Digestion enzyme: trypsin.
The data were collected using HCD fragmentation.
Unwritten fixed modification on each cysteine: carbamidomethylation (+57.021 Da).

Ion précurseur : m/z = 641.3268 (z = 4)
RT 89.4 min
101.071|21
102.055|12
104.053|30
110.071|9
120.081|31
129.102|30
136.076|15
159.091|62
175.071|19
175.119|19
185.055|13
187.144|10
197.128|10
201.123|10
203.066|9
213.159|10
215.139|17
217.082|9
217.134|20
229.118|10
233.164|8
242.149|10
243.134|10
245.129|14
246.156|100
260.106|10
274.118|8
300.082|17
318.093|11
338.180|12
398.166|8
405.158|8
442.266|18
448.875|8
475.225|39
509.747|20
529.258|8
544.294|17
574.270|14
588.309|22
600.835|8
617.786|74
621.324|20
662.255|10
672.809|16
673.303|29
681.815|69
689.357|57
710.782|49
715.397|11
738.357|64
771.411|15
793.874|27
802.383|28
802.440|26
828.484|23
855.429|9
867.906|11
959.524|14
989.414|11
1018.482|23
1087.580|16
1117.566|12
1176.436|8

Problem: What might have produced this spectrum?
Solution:
#1 KKLETDLMQLQSEVEDASRDAR (99%)

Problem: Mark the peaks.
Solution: y1+ +R (175.119), y2+ +A (246.156), y6++ (338.180), y9+ +VED (1018.482), y9++ (509.747), y10++ +E (574.270), y11++ +S (617.786), y12++ +Q (681.815), y13++ +L (738.357), y14++ +Q (802.383), y15++ +M (867.906), b2++ +KK (129.102), b6+ (715.397), b7+ +L (828.484), b8+ +M (959.524), b9+ +Q (1087.580), b9++ (544.294), b10++ +L (600.835), y12-H2O++ (672.809), y12-NH3++ (673.303), y14-NH3++ (793.874), internal DL-CO (201.123), internal LE-CO (215.139), internal TD (217.082), internal DL (229.118), internal QL (242.149), internal LE (243.134), internal LM (245.129), internal MQ (260.106), immonium Q (101.071), immonium E (102.055), immonium M (104.053)

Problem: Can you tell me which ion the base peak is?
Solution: Identity of m/z 246.156: y2+ - the last 2 residues (AR), charge 1+.